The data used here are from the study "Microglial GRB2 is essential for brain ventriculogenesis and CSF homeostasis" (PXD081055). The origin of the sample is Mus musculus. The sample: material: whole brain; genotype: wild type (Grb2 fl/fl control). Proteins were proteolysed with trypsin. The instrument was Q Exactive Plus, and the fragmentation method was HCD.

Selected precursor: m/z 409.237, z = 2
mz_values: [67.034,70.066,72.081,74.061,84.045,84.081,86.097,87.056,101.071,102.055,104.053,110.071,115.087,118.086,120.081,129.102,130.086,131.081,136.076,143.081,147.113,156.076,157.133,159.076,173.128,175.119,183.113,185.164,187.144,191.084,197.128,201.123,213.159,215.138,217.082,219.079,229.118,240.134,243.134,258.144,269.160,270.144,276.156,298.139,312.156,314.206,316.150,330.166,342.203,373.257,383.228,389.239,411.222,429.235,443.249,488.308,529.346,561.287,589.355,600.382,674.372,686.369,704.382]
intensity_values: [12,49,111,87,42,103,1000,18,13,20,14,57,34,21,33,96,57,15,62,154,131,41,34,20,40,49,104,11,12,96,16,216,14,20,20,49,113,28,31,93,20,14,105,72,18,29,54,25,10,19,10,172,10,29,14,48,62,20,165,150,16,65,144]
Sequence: LDTVLEK, probability 99%
Molecular formula: C36H64N8O13
Monoisotopic mass: 816.4593 Da
Matched intensity: 71%
Backbone bonds with an ion: 6 of 6
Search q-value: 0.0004
Neutral mass: 816.459 Da
Order not fixed by the main ion series: none
Fragment annotation: 86.097 -> Imm-L/I, 201.123 -> a2, 389.239 -> y3, 589.355 -> y5, 704.382 -> y6, 147.113 -> y1, 229.118 -> b2, 72.081 -> Imm-V, 276.156 -> y2, 84.081 -> Imm-K-NH3, 129.102 -> y1-H2O, 258.144 -> y2-H2O, 74.061 -> Imm-T, 298.139 -> int. DTV-H2O, 686.369 -> y6-H2O, 130.086 -> y1-NH3, 316.150 -> int. DTV, 488.308 -> y4, 84.045 -> Imm-E-H2O, 243.134 -> int. LE, 429.235 -> b4, 314.206 -> int. TVL, 330.166 -> b3, 102.055 -> Imm-E, 217.082 -> int. DT, 215.138 -> int. LE-CO, 312.156 -> b3-H2O, 443.249 -> int. TVLE, 213.159 -> int. VL, 185.164 -> int. VL-CO, 411.222 -> b4-H2O, 342.203 -> int. VLE